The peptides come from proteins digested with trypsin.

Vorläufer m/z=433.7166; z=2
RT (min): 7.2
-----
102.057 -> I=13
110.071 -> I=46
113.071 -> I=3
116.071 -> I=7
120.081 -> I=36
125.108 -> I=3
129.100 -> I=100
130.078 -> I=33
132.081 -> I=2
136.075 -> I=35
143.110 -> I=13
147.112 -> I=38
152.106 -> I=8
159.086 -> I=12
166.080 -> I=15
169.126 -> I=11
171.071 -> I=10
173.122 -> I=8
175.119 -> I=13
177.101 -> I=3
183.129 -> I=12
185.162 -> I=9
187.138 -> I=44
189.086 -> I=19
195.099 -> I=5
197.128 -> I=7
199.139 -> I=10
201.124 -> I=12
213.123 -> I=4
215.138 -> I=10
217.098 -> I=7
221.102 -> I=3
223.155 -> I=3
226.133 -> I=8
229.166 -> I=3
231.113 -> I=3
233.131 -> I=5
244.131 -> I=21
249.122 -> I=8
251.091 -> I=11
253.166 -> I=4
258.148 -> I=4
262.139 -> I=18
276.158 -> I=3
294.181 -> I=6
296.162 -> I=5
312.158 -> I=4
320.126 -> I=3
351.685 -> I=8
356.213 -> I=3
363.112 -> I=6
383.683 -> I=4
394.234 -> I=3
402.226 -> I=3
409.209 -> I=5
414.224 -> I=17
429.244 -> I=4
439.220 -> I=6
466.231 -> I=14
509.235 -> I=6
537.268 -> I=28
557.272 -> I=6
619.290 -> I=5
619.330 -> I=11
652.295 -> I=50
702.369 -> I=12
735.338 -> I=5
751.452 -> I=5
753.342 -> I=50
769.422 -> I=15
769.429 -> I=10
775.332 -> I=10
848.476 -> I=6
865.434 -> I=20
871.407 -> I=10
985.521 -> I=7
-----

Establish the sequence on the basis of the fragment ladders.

The precursor sits at m/z 433.7166 with charge 2+, so the neutral mass is 865.419 Da.

Here is the y series, read from the C-terminus and starting from water plus a proton (19.018):
y1 147.112: +128.094 = K
y2 262.139: +115.027 = D
y3 409.209: +147.070 = F
y4 466.231: +57.022 = G
y5 537.268: +71.037 = A
y6 652.295: +115.027 = D
y7 753.342: +101.047 = T
Taking the last y ion from MH+ leaves 113.08 = L/I

The matched peptide is LTDAGFDK, calculated mass 865.418 Da. Note that the steps do not separate L from I.

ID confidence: near certain, 99%
Identified fragments:
| m/z | ion |
|---|---|
| 147.112 | y1 |
| 262.139 | y2 |
| 409.209 | y3 |
| 466.231 | y4 |
| 537.268 | y5 |
| 652.295 | y6 |
| 753.342 | y7 |
| 215.138 | b2 |
| 244.131 | y2-H2O |
| 735.338 | y7-H2O |
| 197.128 | b2-H2O |
| 312.158 | b3-H2O |
| 320.126 | int GFD |
| 120.081 | imm F |